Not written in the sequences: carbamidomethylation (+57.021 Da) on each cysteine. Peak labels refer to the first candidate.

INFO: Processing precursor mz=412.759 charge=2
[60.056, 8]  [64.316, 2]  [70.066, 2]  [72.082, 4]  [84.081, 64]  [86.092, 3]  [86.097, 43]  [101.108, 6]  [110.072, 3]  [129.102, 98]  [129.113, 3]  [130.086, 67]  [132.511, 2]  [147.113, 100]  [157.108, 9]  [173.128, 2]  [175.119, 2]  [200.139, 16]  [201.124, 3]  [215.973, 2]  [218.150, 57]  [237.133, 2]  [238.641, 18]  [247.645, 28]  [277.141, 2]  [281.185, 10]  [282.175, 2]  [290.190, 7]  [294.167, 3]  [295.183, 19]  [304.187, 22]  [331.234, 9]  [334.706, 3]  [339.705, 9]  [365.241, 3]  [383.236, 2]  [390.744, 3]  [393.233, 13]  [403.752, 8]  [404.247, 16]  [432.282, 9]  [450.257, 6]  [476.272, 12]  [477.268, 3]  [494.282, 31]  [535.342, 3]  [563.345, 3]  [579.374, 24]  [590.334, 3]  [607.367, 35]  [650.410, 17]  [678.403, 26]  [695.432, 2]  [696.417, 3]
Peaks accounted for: y(1)+ 147.113, y(2)+ 218.150, y(3)+ 331.234, y(4)+ 432.282, y(6)++ 334.706, b(2)+ 294.167, b(3)+ 393.233, b(4)+ 494.282, b(4)++ 247.645, b(5)+ 607.367, b(5)++ 304.187, b(6)+ 678.403, b(6)++ 339.705, y(1)-H2O+ 129.102, y(1)-NH3+ 130.086, y(2)-H2O+ 200.139, y(2)-NH3+ 201.124, b(2)-NH3+ 277.141, b(4)-H2O+ 476.272, b(4)-H2O++ 238.641, b(5)-H2O++ 295.183, a(1)+ 129.113, a(3)+ 365.241, a(5)+ 579.374, a(6)+ 650.410, precursor-H2O++ 403.752, precursor-NH3++ 404.247, internal-HV 237.133, immonium V 72.082, immonium K-NH3 84.081, immonium L/I 86.097, immonium K 101.108, immonium H 110.072
Rank 1: RHVTLAK
ID confidence: 0.99
PTMs: none
Elemental formula: C36H65N13O9
Calculated monoisotopic mass: 823.5028 Da
Explained intensity: 91%
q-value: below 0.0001
Order taken from the database: none

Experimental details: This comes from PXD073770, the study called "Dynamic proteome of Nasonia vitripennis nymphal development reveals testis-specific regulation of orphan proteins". The sample analysed here came from Nasonia vitripennis. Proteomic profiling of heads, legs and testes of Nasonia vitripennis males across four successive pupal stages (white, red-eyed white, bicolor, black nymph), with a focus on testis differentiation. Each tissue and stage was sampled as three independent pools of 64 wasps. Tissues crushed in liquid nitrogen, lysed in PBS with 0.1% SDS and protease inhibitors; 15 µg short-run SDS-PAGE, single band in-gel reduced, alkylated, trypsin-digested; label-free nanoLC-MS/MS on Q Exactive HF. Digestion protease: trypsin. MS instrument: Q Exactive HF.